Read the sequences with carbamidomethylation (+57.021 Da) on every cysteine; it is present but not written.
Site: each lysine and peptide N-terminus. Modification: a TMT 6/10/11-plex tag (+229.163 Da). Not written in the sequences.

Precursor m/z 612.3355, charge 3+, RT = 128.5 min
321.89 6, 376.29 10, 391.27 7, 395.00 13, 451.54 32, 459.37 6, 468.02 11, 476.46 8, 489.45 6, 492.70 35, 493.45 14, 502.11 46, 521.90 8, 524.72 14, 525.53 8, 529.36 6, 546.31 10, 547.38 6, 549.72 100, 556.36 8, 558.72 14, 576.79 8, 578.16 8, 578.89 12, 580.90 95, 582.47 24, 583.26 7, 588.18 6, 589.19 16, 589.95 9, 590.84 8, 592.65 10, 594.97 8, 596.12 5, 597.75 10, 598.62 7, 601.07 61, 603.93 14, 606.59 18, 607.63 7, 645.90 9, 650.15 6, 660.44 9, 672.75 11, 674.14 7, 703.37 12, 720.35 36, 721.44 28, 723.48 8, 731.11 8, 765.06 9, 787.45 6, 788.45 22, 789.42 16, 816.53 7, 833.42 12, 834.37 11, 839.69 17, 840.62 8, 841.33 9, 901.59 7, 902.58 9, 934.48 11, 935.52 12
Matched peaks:
| m/z | ion |
|---|---|
| 502.11 | b7++ |
| 720.35 | y6+ |
| 492.70 | b7-H2O++ |
| 451.54 | b6++ |
| 788.45 | b5+ |
| 703.37 | y6-NH3+ |
| 833.42 | y7+ |
| 672.75 | b10++ |
| 468.02 | y8++ |
| 934.48 | y8+ |
| 660.44 | b4+ |
| 391.27 | y3+ |
| 901.59 | b6+ |
| 529.36 | b3-H2O+ |
Proposed peptides: {"MVSIQITLNNTTDR": "99%"}
Formula: C74[13C]4H136N21[15N]O26S
Monoisotopic mass: 1833.9821 Da
Precursor error: +1.4 ppm
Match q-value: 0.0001
Taxon: Homo sapiens
Measured neutral mass: 1833.985 Da

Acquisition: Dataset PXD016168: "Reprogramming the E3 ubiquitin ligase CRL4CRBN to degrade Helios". The sample was taken from Homo sapiens. Sample conditions: run type: fraction series; strain: Jurkat; material: cells; health: T-cell acute lymphoblastic leukemia cell line; time: 4 hours; tmt channels: vehicle (DMSO) x3, ALV1 1 µM, ALV2 1 µM; fraction: 10. Proteins were cut into peptides with trypsin. Spectra were recorded on Orbitrap Fusion Lumos using CID fragmentation. The fragment scans are low resolution (about ±0.5 m/z).